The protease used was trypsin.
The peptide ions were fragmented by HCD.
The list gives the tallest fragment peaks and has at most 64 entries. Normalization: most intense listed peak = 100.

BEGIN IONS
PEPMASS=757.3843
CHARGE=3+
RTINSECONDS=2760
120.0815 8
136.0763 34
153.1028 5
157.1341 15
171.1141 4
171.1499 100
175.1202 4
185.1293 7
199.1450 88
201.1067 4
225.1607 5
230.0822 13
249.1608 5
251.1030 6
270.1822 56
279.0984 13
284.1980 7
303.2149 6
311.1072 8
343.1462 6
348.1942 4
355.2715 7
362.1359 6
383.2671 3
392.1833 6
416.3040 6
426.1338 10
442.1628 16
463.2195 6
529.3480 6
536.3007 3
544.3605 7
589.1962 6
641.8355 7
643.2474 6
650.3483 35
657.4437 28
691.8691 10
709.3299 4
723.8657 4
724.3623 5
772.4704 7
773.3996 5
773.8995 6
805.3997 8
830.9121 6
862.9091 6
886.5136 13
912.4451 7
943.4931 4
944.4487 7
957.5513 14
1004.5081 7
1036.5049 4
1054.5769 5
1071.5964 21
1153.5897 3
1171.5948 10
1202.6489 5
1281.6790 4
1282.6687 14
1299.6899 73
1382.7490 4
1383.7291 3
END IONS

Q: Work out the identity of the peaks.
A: 171.1499 is a2, 199.1450 is b2, 1299.6899 is y11, 270.1822 is b3, 650.3483 is y11^2+, 136.0763 is immonium Y, 657.4437 is y5, 1071.5964 is y9, 442.1628 is internal YDY, 157.1341 is internal AL-CO, 957.5513 is y8, 1282.6687 is y11-NH3, 886.5136 is y7, 279.0984 is internal YD, 691.8691 is y12-CH4SO^2+, 426.1338 is internal DYM[Oxidation], 311.1072 is internal YM[Oxidation], 805.3997 is y13^2+, 284.1980 is internal VAL, 912.4451 is y15-CH4SO^2+, 772.4704 is y6, 355.2715 is a4, 641.8355 is y11-NH3^2+, 185.1293 is internal AL, 1004.5081 is y17-CH4SO^2+, 544.3605 is y4, 944.4487 is y15^2+, 392.1833 is internal LYD, 830.9121 is y14-CH4SO^2+, 589.1962 is internal YDYM[Oxidation], 773.8995 is y13-CH4SO^2+ 13C, 416.3040 is y3, 463.2195 is internal ALYD, 862.9091 is y14^2+, 343.1462 is internal PMN, 303.2149 is y2, 251.1030 is internal YD-CO, 1054.5769 is y9-NH3, 773.3996 is y13-CH4SO^2+, 724.3623 is y18^3+, 171.1141 is internal VA, 348.1942 is internal ALY, 723.8657 is y12^2+, 1281.6790 is y11-H2O, 1036.5049 is y17^2+, 383.2671 is b4, 536.3007 is y9^2+

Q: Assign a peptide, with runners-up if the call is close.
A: VVALYDYM[Oxidation]PMNANDLQLRK, almost certain